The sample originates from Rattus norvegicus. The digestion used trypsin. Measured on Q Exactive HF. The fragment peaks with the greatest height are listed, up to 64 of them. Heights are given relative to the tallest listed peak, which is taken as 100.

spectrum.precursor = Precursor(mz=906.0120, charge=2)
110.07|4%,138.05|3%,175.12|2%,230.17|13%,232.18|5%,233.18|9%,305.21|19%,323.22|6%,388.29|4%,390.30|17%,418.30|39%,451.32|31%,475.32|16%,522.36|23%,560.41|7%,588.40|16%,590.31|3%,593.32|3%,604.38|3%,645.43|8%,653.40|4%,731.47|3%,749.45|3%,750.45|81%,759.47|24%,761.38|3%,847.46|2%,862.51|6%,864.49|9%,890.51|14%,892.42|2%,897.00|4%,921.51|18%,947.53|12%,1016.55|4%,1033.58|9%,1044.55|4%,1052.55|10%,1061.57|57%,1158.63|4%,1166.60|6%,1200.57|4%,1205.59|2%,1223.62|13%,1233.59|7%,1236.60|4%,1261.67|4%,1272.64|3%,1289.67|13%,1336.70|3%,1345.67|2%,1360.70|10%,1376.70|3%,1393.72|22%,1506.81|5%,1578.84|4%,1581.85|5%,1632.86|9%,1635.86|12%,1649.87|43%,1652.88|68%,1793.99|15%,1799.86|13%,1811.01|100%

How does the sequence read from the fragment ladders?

Neutral precursor mass: 1810.009 Da, from m/z 906.0120 at charge 2+.

y ions in order from the C-terminus, measured from water plus a proton (19.018):
y1 451.32: +432.30 = K(+304.21)
y2 522.36: +71.04 = A
y3 653.40: +131.04 = M
y4 750.45: +97.05 = P
y5 864.49: +114.04 = N
y6 921.51: +57.02 = G
y7 1052.55: +131.04 = M
y8 1166.60: +114.05 = N
y9 1223.62: +57.02 = G
y10 1336.70: +113.08 = L/I
y11 1393.72: +57.02 = G
The last y ion falls 417.30 short of MH+, which corresponds to L/I with the terminal +304.21

b ions, from the N-terminus, starting at a proton (1.007):
b1 418.30: +417.29 = L/I with the terminal +304.21
b2 475.32: +57.02 = G
b3 588.40: +113.08 = L/I
b4 645.43: +57.03 = G
b5 759.47: +114.04 = N
b6 890.51: +131.04 = M
b7 947.53: +57.02 = G
b8 1061.57: +114.04 = N
b9 1158.63: +97.06 = P
b10 1289.67: +131.04 = M
b11 1360.70: +71.03 = A
The last b ion falls 432.31 short of MH+ minus water, which corresponds to K(+304.21)

The sequence assigned to this spectrum is [+304.2071]-IGLGNMGNPMAK[+304.2071], and its computed mass is 1810.009 Da. Note that the steps do not separate L from I.

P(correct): 0.99
Fragment assignments: 1811.01 [precursor], 750.45 [y4], 1061.57 [b8], 418.30 [b1], 451.32 [y1], 759.47 [b5], 522.36 [y2], 1393.72 [y11], 305.21 [intact tag], 921.51 [y6], 390.30 [a1], 588.40 [b3], 475.32 [b2], 890.51 [b6], 1223.62 [y9], 1289.67 [b10], 947.53 [b7], 1052.55 [y7], 1360.70 [b11], 864.49 [y5], 1033.58 [a8], 645.43 [b4], 560.41 [a3], 862.51 [a6], 1166.60 [y8], 897.00 [precursor-H2O++], 1158.63 [b9], 1261.67 [a10], 1044.55 [b8-NH3], 653.40 [y3], 1336.70 [y10], 1376.70 [y11-NH3], 731.47 [a5], 1272.64 [b10-NH3], 847.46 [y5-NH3]